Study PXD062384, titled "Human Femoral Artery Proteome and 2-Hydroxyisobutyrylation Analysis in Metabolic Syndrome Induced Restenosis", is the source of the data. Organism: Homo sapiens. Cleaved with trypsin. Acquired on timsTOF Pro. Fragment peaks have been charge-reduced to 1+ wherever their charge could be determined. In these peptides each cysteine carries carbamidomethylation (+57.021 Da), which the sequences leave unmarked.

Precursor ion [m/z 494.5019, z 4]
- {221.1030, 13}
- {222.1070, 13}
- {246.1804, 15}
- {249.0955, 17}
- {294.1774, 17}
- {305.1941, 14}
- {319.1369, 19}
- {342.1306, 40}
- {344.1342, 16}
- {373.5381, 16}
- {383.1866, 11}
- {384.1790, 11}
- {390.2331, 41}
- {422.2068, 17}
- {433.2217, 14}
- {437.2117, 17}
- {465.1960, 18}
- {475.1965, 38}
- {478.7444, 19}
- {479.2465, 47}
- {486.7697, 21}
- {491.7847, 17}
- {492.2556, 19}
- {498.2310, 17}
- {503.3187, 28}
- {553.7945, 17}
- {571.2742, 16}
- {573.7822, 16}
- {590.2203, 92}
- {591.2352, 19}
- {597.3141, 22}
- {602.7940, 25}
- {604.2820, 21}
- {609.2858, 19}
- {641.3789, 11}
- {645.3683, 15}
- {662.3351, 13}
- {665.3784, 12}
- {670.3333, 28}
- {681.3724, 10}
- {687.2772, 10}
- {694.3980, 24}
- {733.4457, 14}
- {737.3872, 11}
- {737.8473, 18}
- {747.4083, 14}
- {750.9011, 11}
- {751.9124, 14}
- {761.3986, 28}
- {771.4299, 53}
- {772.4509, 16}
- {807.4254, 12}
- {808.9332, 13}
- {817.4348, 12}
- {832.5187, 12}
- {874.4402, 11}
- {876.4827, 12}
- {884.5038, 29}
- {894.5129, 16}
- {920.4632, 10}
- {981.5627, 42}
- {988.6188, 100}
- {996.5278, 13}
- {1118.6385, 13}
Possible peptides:
1. [Gln->pyro-Glu]-QHPEDPIGHPIMHLSGVK, high, 99%
Modifications: cyclisation to pyroglutamate on the N-terminus | Chemical formula: C88H135N25O25S | Monoisotopic mass: 1973.9782 Da | Error: +0.2 ppm | Matched intensity: 41% | Bond coverage: 11 of 17 | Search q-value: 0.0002 | Source protein: Aldehyde oxidase (AOX1, Q06278) | Location: 574-591 | Protein's organism: Homo sapiens | Measured neutral mass: 1973.978 Da
What each peak is: 221.1030 a2; 246.1804 y2; 249.0955 b2; 342.1306 int. PED; 344.1342 b6++; 373.5381 y10+++; 390.2331 y4; 475.1965 b4; 479.2465 int. HPIM; 503.3187 y5; 590.2203 b5; 602.7940 b11++; 609.2858 int. PEDPIG; 687.2772 b6; 750.9011 y14++; 771.4299 y7; 884.5038 y8; 981.5627 y9